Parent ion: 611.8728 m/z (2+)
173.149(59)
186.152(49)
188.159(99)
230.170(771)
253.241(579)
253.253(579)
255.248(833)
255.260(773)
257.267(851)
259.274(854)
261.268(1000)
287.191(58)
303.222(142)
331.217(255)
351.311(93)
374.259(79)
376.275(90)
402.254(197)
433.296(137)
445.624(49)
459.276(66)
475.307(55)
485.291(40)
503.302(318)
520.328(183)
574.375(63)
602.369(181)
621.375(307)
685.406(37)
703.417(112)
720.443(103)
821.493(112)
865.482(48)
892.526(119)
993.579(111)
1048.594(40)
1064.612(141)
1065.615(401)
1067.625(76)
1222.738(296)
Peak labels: 230.17 -> cleaved tag, 303.22 -> a1, 331.22 -> b1, 374.26 -> a2, 376.28 -> y1, 402.25 -> b2, 433.30 -> y2, 475.31 -> a3, 485.29 -> b3-H2O, 503.30 -> b3, 520.33 -> y3, 574.38 -> a4, 602.37 -> b4, 621.38 -> y4, 685.41 -> b5-H2O, 703.42 -> b5, 720.44 -> y5, 821.49 -> y6, 892.53 -> y7, 1222.74 -> precursor
Peptide call: [TMT6plex]-TATVTSGK[TMT6plex]
ID confidence: 99%
Monoisotopic mass: 1221.7334 Da
Precursor mass error: -2.0 ppm
Bond coverage: 7 of 7
Measured neutral mass: 1221.731 Da

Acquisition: Material from Mytilus galloprovincialis was analysed. Conditions of this sample: material: oocytes; multiplexed conditions: seawater control, DMSO 1.5 M, ethylene glycol 1.5 M, each cryoprotectant with flash freezing or monitored slow freezing; fraction: 5. Protein cleavage by trypsin. Instrument: LTQ Orbitrap Elite.